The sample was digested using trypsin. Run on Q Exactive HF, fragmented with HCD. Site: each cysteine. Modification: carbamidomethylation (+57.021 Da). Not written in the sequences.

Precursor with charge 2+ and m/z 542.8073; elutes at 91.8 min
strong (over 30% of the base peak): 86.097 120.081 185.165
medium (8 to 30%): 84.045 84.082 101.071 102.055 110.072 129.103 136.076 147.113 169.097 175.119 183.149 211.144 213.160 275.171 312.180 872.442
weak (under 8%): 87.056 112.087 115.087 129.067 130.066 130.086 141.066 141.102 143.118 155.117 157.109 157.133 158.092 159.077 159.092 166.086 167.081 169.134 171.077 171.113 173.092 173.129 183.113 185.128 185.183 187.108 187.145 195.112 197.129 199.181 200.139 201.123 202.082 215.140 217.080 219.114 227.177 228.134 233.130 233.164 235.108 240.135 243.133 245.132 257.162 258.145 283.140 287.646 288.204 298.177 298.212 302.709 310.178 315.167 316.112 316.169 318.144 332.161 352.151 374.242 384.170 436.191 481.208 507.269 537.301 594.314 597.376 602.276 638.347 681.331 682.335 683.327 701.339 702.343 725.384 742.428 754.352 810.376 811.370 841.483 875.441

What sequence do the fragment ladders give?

The precursor's neutral mass is 1083.600 Da, given m/z 542.8073 and charge 2+.

Take water plus a proton (19.018) as the start and read the y series from the C-terminus:
y1 147.113: +128.095 = K
y2 275.171: +128.058 = Q
y3 374.242: +99.071 = V
y4 537.301: +163.059 = Y
y5 638.347: +101.046 = T
y6 725.384: +87.037 = S
y7 872.442: +147.058 = F
End of the y ladder to MH+: 212.17 = possibly L/I + V (order not shown)

From these steps alone: <gap 212.17>FSTYVQK.

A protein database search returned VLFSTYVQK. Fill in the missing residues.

212.17 Da is VL, whose residues add up to 212.152.
Whole peptide: calculated 1083.596 Da, measured 1083.600.

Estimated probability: 99%
Fragment ions: 147.113 = y1; 275.171 = y2; 374.242 = y3; 537.301 = y4; 638.347 = y5; 725.384 = y6; 872.442 = y7; 213.160 = b2; 129.103 = y1-H2O; 130.086 = y1-NH3; 257.162 = y2-H2O; 258.145 = y2-NH3; 185.165 = a2; 200.139 = internal VQ-CO; 228.134 = internal VQ; 235.108 = internal FS; 352.151 = internal STY; 84.045 = imm(Q-NH3); 84.082 = imm(K-NH3); 86.097 = imm(L/I); 101.071 = imm(Q); 120.081 = imm(F); 136.076 = imm(Y)